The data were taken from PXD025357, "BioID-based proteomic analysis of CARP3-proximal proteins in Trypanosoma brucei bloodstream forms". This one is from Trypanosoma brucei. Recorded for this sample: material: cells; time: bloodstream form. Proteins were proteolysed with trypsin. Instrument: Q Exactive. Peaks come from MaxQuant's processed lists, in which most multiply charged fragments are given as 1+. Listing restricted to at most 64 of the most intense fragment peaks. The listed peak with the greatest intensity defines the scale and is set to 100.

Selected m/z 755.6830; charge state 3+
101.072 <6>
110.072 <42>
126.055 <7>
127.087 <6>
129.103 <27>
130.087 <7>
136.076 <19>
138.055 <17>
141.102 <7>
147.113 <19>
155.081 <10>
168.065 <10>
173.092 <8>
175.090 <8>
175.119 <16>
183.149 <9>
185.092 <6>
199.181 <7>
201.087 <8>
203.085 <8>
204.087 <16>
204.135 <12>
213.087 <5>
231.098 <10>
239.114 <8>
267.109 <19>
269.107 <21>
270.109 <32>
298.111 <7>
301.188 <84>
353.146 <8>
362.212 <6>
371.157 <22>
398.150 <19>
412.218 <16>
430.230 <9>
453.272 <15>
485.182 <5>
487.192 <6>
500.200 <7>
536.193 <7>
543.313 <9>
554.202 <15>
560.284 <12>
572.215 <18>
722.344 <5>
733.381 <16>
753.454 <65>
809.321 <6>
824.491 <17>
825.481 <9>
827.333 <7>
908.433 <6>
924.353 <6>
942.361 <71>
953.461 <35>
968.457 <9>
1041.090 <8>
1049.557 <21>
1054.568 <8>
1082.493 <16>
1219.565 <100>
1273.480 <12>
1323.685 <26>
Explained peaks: 147.113 -> y_1, 204.135 -> y_2, 301.188 -> y_3, 430.230 -> y_4, 543.313 -> y_5, 753.454 -> y_7, 824.491 -> y_8, 1323.685 -> y_13, 269.107 -> b_2, 398.150 -> b_3, 485.182 -> b_4, 572.215 -> b_5, 827.333 -> b_8, 942.361 -> b_9, 129.103 -> y_1-18, 130.087 -> y_1-17, 412.218 -> y_4-18, 554.202 -> b_5-18, 809.321 -> b_8-18, 924.353 -> b_9-18, 127.087 -> internal PG-28, 155.081 -> internal PG, 173.092 -> internal EA-28, 185.092 -> internal SP, 201.087 -> internal EA, 213.087 -> internal DP, 231.098 -> internal TE, 239.114 -> internal HE-28, 267.109 -> internal HE, 270.109 -> internal DPG, 371.157 -> internal PSAD, 453.272 -> internal PLLE, 500.200 -> internal PGDTE, 110.072 -> H immonium
Candidate: MHESSPSADPGDTEAPLLEPGK [very strong, 99%]
Modifications: none
Explained intensity: 61%
From protein: Uncharacterized protein (Tb11.02.0350, Q386N5)
Residues: 434-455
Taxon: Trypanosoma brucei
Neutral mass: 2264.027 Da